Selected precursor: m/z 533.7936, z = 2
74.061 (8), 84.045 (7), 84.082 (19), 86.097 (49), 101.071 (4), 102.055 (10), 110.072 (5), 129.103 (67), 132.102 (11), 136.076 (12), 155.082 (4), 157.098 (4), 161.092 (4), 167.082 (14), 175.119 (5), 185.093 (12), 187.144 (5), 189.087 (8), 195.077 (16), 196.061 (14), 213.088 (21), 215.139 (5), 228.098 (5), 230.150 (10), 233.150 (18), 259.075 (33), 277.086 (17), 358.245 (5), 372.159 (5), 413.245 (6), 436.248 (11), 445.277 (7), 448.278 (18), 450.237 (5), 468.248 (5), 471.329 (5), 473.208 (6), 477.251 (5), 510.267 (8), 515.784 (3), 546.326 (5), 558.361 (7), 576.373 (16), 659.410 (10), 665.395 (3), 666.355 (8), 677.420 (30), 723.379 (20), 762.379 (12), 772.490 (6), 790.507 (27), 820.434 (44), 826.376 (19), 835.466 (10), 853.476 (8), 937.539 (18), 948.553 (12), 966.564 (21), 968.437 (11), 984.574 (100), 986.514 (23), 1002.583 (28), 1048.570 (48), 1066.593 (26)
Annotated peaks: [(132.102, "y1"), (233.150, "y2"), (448.278, "y4"), (576.373, "y5"), (677.420, "y6"), (790.507, "y7"), (937.539, "y8"), (277.086, "b2"), (468.248, "b8²⁺"), (215.139, "y2-H2O"), (558.361, "y5-H2O"), (659.410, "y6-H2O"), (772.490, "y7-H2O"), (213.088, "b2-CH4SO"), (259.075, "b2-H2O"), (372.159, "b3-H2O"), (473.208, "b4-H2O"), (102.055, "a1"), (358.245, "int. TKK"), (445.277, "int. TKKS"), (471.329, "int. LTKK"), (74.061, "T immonium"), (84.045, "E-H2O immonium"), (84.082, "K-NH3 immonium"), (86.097, "L/I immonium")]
Best candidate: EM(ox)LTKKSTL
ID confidence: 99%
Modified residues: oxidation on M2
Molecular formula: C45H83N11O16S
Precursor mass error: -1.3 ppm
Explained intensity: 37%
Backbone bonds with an ion: 7 of 8
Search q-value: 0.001
Protein: Splicing factor 3A subunit 3 (SF3A3, Q12874)
Protein positions: 25-33
Protein's organism: Homo sapiens
Precursor neutral mass: 1065.573 Da
Order not shown by the fragments: K6-S7

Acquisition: The specimen is from Homo sapiens. Recorded for this sample: material: ovarian tumor tissue; clinical group: high-grade serous ovarian carcinoma; extract: MHC class I immunoprecipitated peptides (W6/32). Protease: none. Instrument = Q Exactive HF.